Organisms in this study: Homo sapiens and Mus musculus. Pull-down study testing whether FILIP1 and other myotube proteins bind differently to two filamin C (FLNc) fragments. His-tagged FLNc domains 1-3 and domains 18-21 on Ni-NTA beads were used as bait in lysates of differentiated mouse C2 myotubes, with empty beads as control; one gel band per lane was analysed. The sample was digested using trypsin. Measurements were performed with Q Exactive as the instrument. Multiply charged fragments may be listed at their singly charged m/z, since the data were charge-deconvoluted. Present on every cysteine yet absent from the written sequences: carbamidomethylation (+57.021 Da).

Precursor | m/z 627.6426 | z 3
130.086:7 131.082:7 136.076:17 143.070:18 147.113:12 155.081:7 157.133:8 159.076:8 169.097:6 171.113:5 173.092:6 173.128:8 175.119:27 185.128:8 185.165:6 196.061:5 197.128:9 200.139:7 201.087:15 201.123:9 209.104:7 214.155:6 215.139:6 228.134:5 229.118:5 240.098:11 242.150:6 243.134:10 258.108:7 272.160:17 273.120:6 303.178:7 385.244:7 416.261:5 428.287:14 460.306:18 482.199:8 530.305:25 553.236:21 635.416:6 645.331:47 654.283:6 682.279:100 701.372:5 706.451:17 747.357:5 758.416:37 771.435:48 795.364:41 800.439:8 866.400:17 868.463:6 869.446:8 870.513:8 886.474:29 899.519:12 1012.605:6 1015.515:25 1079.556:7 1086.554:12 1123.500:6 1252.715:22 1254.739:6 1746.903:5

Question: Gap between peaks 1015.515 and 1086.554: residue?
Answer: That is a gap of 71.039, so it matches alanine (A) (residue mass 71.037).

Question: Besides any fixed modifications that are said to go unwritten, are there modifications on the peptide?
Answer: Negative.

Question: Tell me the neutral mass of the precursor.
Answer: Multiplying (m/z − 1.00728) by 3 gives a neutral mass of 1879.906 Da.

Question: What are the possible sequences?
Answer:
1) HADSAAELAEQIDNLQR - 99%

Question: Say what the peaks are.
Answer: 131.082 -> internal-SA-CO, 157.133 -> internal-LA-CO, 159.076 -> internal-SA, 173.092 -> internal-AE-CO, 175.119 -> y1, 185.128 -> internal-LA, 200.139 -> internal-NL-CO, 201.087 -> internal-AE, 201.123 -> internal-ID-CO, 209.104 -> b2, 214.155 -> internal-QI-CO, 215.139 -> internal-EL-CO, 228.134 -> internal-NL, 229.118 -> internal-ID, 240.098 -> internal-EQ-H2O, 242.150 -> internal-QI, 243.134 -> internal-EL, 258.108 -> internal-EQ, 303.178 -> y2, 416.261 -> y3, 482.199 -> b5, 530.305 -> y4, 553.236 -> b6, 645.331 -> y5, 654.283 -> a7, 682.279 -> b7, 758.416 -> y6, 795.364 -> b8, 866.400 -> b9, 868.463 -> y7-H2O, 869.446 -> y7-NH3, 886.474 -> y7, 1015.515 -> y8, 1086.554 -> y9, 1123.500 -> b11

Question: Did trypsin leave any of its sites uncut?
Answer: No missed sites.